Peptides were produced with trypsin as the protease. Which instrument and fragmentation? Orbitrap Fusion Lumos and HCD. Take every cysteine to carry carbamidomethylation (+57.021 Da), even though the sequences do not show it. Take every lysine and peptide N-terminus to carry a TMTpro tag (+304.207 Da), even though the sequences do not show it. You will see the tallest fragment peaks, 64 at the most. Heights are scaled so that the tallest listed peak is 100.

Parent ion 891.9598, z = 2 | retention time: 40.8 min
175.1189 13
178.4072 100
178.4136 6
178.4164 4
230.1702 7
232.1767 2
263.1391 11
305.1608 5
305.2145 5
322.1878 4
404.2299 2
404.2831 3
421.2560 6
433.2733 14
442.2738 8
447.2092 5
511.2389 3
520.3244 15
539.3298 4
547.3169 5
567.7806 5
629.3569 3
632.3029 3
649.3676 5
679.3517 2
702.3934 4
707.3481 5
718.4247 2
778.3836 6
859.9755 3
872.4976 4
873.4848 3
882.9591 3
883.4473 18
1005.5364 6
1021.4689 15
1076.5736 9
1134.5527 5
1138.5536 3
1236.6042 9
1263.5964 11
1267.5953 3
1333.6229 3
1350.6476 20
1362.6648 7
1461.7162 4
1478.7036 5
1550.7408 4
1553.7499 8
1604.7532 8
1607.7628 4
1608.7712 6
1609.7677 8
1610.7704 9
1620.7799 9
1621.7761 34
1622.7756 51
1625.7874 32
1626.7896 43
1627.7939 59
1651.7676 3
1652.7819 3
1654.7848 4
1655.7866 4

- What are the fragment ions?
  y1 175.1189; y2 322.1878; y3 421.2560; y4 520.3244; y5 649.3676; y8 1005.5364; y9 1076.5736; y10 1236.6042; y11 1350.6476; b1 433.2733; b2 547.3169; b3 707.3481; b4 778.3836; b6 1021.4689; b7 1134.5527; b8 1263.5964; b9 1362.6648; y2-NH3 305.1608; y3-NH3 404.2299; y7-H2O 872.4976; y7-NH3 873.4848; y11-NH3 1333.6229; a3 679.3517; p-H2O^2 882.9591; p-NH3^2 883.4473; tag ion 305.2145

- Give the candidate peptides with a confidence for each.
  QNCADQIEVVFR
Reliability: 99%

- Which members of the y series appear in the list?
  y1, y2, y3, y4, y5, y8, y9, y10 and y11.

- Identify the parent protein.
  Large ribosomal subunit protein mL65 (MRPS30, Q9NP92), residues 314 to 325.

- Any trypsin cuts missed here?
  None were missed.

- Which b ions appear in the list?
  b1, b2, b3, b4, b6, b7, b8 and b9.